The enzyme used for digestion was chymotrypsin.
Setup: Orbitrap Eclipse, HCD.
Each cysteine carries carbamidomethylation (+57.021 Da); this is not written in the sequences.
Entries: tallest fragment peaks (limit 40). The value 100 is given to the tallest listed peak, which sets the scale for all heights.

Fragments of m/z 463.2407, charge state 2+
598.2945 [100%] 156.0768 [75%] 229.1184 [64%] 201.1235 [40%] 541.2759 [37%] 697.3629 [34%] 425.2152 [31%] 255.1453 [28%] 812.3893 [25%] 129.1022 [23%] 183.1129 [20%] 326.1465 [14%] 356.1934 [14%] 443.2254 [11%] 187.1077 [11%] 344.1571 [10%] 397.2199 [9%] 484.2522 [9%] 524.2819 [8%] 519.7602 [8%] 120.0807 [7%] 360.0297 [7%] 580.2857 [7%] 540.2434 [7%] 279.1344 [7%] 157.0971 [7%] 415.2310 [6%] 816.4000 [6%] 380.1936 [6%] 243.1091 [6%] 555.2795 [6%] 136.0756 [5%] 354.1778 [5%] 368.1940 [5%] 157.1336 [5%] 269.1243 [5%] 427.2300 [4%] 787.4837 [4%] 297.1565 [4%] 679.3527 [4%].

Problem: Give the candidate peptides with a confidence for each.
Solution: LDVGGGATVH, probability 0.99

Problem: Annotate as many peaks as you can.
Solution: y1 at 156.0768 | y2 at 255.1453 | y3 at 356.1934 | y4 at 427.2300 | y5 at 484.2522 | y6 at 541.2759 | y7 at 598.2945 | y8 at 697.3629 | y9 at 812.3893 | b2 at 229.1184 | y7-H2O at 580.2857 | y8-H2O at 679.3527 | a2 at 201.1235 | int. VG-CO at 129.1022 | int. VG at 157.0971 | int. GGGA at 243.1091

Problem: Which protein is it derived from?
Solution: Succinate--CoA ligase [ADP-forming] subunit beta, mitochondrial (SUCLA2, Q9P2R7), residues 346 to 355.

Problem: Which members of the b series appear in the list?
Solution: b2.

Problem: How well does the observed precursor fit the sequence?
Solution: Calc. m/z 463.2405, error +0.4 ppm.